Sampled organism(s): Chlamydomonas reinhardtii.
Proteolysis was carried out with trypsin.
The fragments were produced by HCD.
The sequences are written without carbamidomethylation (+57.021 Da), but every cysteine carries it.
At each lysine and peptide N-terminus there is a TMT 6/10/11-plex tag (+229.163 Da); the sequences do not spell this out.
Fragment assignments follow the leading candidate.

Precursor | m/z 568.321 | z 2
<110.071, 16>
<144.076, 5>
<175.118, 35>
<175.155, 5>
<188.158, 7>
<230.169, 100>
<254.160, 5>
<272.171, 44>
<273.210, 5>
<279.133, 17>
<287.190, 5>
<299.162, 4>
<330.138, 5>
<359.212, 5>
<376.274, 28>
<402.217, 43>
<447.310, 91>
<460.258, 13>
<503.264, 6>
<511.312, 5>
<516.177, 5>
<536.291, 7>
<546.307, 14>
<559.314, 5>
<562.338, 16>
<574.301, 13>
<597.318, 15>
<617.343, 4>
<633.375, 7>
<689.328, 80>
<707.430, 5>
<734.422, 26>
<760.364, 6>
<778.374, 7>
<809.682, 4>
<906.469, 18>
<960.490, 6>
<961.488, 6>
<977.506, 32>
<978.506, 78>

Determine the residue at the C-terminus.
K, lysine.

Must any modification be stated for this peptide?
The answer is no.

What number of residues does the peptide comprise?
7 residues.

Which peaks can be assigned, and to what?
cleaved tag: 230.169
b1: 287.190
y1: 376.274
b2: 402.217
y2: 447.310
b3: 503.264
a4: 546.307
p-H2O++: 559.314
y3: 562.338
b4: 574.301
y4: 633.375
b5: 689.328
y5: 734.422
b6: 760.364

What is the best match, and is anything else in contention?
GDTADAK
Probability correct: 99%

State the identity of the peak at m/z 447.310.
The peak at m/z 447.310 belongs to y2, i.e. the last 2 residues (AK), charge 1+.

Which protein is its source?
Charged multivesicular body protein 5 (CHLRE_13g577950v5, A0A2K3D047), residues 28 to 34.

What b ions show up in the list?
b1, b2, b3, b4, b5 and b6.

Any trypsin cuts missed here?
The peptide contains none.